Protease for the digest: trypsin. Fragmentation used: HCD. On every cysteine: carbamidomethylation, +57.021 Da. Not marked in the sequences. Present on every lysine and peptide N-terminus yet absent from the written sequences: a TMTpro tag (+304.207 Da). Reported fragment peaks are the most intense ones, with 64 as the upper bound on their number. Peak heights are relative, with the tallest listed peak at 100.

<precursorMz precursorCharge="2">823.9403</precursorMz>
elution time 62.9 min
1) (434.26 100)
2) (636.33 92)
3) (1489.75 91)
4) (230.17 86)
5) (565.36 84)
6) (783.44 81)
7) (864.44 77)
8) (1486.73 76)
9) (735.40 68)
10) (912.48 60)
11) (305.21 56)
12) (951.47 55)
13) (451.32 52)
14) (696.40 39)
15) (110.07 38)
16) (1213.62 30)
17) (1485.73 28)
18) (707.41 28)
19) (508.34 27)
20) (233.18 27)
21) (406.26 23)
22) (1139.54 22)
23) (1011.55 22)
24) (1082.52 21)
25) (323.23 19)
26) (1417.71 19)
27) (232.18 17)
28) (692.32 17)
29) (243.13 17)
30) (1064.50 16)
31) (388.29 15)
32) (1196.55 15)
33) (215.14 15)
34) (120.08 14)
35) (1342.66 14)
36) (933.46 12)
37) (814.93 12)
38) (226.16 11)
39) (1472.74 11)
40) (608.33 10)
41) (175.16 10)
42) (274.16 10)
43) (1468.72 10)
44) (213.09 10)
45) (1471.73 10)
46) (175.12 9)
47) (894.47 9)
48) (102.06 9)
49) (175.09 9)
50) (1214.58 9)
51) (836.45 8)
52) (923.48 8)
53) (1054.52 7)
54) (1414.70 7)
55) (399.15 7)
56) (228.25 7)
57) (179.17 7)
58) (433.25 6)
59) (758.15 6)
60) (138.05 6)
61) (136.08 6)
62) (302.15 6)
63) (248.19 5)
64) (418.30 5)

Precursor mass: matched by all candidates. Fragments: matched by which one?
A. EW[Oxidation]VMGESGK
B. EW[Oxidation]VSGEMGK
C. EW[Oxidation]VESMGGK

The answer is EW[Oxidation]VESMGGK, option C.

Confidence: probable, 90%
Marked peaks: 102.06 -> imm(E) | 274.16 -> int(W[Oxidation]V-CO) | 302.15 -> int(W[Oxidation]V) | 305.21 -> whole tag | 406.26 -> a1 | 434.26 -> b1 | 451.32 -> y1 | 508.34 -> y2 | 565.36 -> y3 | 608.33 -> a2 | 636.33 -> b2 | 696.40 -> y4 | 707.41 -> a3 | 735.40 -> b3 | 783.44 -> y5 | 814.93 -> p-H2O(2+) | 836.45 -> a4 | 864.44 -> b4 | 894.47 -> y6-H2O | 912.48 -> y6 | 923.48 -> a5 | 933.46 -> b5-H2O | 951.47 -> b5 | 1011.55 -> y7 | 1054.52 -> a6 | 1064.50 -> b6-H2O | 1082.52 -> b6 | 1139.54 -> b7 | 1196.55 -> b8 | 1213.62 -> y8